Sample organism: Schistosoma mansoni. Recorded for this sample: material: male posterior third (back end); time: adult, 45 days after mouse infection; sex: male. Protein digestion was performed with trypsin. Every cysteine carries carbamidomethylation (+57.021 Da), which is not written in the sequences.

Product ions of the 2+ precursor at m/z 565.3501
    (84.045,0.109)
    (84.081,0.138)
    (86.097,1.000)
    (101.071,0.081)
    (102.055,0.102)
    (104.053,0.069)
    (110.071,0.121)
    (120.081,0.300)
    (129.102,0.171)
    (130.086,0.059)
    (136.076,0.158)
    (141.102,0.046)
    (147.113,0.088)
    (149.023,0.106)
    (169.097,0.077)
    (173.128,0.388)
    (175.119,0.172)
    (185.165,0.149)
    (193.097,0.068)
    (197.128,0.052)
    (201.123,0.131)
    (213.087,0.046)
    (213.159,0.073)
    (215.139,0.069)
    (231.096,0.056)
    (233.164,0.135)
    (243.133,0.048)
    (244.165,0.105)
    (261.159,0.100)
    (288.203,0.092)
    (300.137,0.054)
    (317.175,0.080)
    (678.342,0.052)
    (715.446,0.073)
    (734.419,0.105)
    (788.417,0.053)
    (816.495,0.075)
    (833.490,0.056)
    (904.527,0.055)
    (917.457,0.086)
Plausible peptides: {"LSLTGTLVVAR": 0.90}
Mods: none
Precursor mass error: -0.9 ppm
Backbone bonds with an ion: 4 of 10
Order not fixed by the main ion series: L1-S2, G5-A10
Peak identities:
86.097 → immonium L/I
173.128 → a2
175.119 → y1
201.123 → b2
715.446 → y7
816.495 → y8